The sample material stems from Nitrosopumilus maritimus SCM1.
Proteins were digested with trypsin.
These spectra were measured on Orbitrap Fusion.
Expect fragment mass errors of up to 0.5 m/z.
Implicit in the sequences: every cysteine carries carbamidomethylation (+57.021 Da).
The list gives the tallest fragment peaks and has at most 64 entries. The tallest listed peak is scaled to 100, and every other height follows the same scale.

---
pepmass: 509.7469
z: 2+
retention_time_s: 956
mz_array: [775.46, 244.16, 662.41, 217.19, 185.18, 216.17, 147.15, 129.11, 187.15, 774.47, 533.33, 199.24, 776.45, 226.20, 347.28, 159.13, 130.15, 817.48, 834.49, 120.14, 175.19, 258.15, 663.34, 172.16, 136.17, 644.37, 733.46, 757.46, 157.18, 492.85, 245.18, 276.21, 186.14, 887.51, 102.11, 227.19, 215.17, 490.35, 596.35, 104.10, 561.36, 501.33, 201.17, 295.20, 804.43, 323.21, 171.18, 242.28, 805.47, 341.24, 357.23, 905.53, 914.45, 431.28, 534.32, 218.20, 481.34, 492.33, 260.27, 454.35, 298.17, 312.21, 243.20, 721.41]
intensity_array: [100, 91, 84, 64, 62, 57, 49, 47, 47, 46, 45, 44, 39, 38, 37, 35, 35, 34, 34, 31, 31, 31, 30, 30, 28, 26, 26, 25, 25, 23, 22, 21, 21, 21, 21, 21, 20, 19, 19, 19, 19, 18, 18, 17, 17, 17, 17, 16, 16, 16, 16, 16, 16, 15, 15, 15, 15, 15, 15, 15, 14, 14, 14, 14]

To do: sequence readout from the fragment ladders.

The neutral mass calculated from the precursor m/z 509.7469 and charge 2+ is 1017.479 Da.

We read the y series from the C-terminus, starting from water plus a proton (19.018):
y1 147.15: +128.13 = K/Q
y2 276.21: +129.06 = E
y3 347.28: +71.07 = A
y4 533.33: +186.05 = W
y5 662.41: +129.08 = E
y6 775.46: +113.05 = L/I
From the final y ion to the full peptide (MH+): 243.03 = perhaps D + K/Q, or E + N, or G + W, or R + S (order unknown)

The b-ion series, read from the N-terminus, with a start of 1.007 (one proton):
b2 244.16: +243.15 = perhaps D + K/Q, or E + N, or G + W, or R + S (order unknown)
b3 357.23: +113.07 = L/I

The steps fix {243.15}LEWAE(K/Q), where a mass stands for residues that they leave open. L stands for leucine or isoleucine, which have the same mass.

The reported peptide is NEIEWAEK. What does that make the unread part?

- NE: calculated 243.086, observed 243.15
Its calculated mass is 1017.477 Da, and the precursor gives 1017.479.

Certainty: firm
Annotated peaks:
mz,ion
147.15,y1
276.21,y2
347.28,y3
533.33,y4
662.41,y5
775.46,y6
244.16,b2
357.23,b3
129.11,y1-H2O
757.46,y6-H2O
887.51,y7-NH3
226.20,b2-H2O
216.17,a2
644.37,y5-H2O or a5
159.13,W immonium
534.32,y4 13C
663.34,y5 13C
776.45,y6 13C